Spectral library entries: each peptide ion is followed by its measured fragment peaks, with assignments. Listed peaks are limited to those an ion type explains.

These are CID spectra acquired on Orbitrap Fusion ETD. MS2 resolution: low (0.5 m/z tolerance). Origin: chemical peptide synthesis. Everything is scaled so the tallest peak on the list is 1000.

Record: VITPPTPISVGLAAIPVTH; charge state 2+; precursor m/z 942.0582
(453.3, 103) "y4"; (454.2, 23) "y4+i"; (566.3, 20) "y5"; (609.3, 20) "b6"; (637.4, 21) "y6";
(708.4, 21) "y7"; (785.7, 1000) "y16^2"; (836.2, 293) "y17^2"; (933.3, 84) "p-H2O^2"; (1064.6, 21) "y11";
(1065.6, 17) "y11+i"; (1274.7, 48) "y13"; (1275.7, 38) "y13+i"; (1317.8, 21) "b14"; (1318.8, 15) "b14+i";
(1430.8, 76) "b15"; (1431.8, 69) "b15+i"; (1569.8, 24) "y16"
P(correct): 0.99

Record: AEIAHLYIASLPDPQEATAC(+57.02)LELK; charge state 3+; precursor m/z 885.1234
(630.5, 313) "y11^2"; (662.4, 74) "y5"; (663.4, 29) "y5+i"; (733.4, 61) "y6"; (736.5, 1000) "y13^2";
(792.8, 88) "y14^2"; (798.4, 52) "b7"; (834.5, 82) "y7"; (835.6, 40) "y7+i"; (836.6, 95) "y15^2";
(872.2, 86) "y16^2"; (905.4, 71) "y8"; (906.5, 32) "y8+i"; (911.5, 82) "b8"; (912.6, 37) "b8+i";
(982.6, 86) "b9"; (983.5, 40) "b9+i"; (1034.5, 46) "y9"; (1035.5, 33) "y9+i"; (1051.5, 113) "b10-H2O";
(1052.6, 65) "b10-H2O+i"; (1069.6, 113) "b10"; (1070.6, 57) "b10+i"; (1164.6, 333) "b11-H2O"; (1165.6, 150) "b11-H2O+i";
(1182.6, 142) "b11"; (1183.6, 86) "b11+i"; (1259.6, 75) "y11"; (1260.6, 35) "y11+i"; (1374.7, 29) "y12";
(1394.7, 84) "b13"; (1395.7, 47) "b13+i"; (1471.7, 281) "y13"; (1472.7, 181) "y13+i"
P(correct): 0.99

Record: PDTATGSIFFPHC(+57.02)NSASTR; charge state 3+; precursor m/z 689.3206
(385.2, 131) "b4"; (515.3, 358) "y9^2 or a6"; (543.3, 162) "b6"; (635.4, 261) "y6"; (662.1, 646) "y11^2";
(719.0, 268) "y12^2"; (762.4, 229) "y13^2"; (791.0, 639) "y14^2"; (795.4, 199) "y7"; (841.5, 1000) "y15^2";
(877.1, 673) "y16^2"; (927.3, 527) "y17^2"; (985.0, 412) "y18^2"; (1029.4, 169) "y9"
P(correct): 0.99

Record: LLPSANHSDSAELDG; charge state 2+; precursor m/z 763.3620
(304.2, 29) "y3"; (393.2, 30) "b4-H2O"; (591.2, 32) "y6"; (611.9, 251) "b12^2"; (641.4, 103) "y13-H2O^2";
(650.4, 1000) "y13^2"; (668.4, 285) "b13^2"; (725.8, 333) "b14^2"; (754.2, 243) "p-H2O^2"; (935.5, 40) "b9";
(1022.4, 23) "b10"; (1044.4, 23) "y10"; (1093.5, 82) "b11"; (1094.6, 21) "b11+i"; (1222.6, 154) "b12";
(1223.6, 28) "b12+i"; (1299.5, 79) "y13"; (1300.5, 27) "y13+i"
P(correct): 0.99

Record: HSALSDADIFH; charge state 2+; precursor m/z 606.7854
(225.1, 40) "b2"; (303.1, 48) "y2"; (409.3, 31) "b4"; (416.2, 47) "y3"; (531.3, 54) "y4";
(597.8, 1000) "p-H2O^2"; (797.3, 63) "b8"; (804.3, 67) "y7"; (805.3, 28) "y7+i"; (892.4, 21) "b9-H2O";
(910.5, 58) "b9"; (917.4, 39) "y8"; (988.5, 104) "y9"; (989.5, 23) "y9+i"; (1039.5, 44) "b10-H2O";
(1057.5, 104) "b10"; (1058.4, 27) "b10+i"; (1075.5, 61) "y10"
P(correct): 0.99

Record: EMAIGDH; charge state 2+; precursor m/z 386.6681
(261.1, 22) "b2"; (271.1, 30) "y2"; (314.1, 75) "b3-H2O"; (328.1, 1000) "y3"; (377.6, 707) "p-H2O^2";
(427.2, 611) "b4-H2O"; (428.2, 87) "b4-H2O+i"; (441.2, 115) "y4"; (442.3, 24) "y4+i"; (484.2, 31) "b5-H2O";
(494.3, 20) "y5-H2O"; (512.2, 92) "y5"; (513.3, 31) "y5+i"
P(correct): 0.98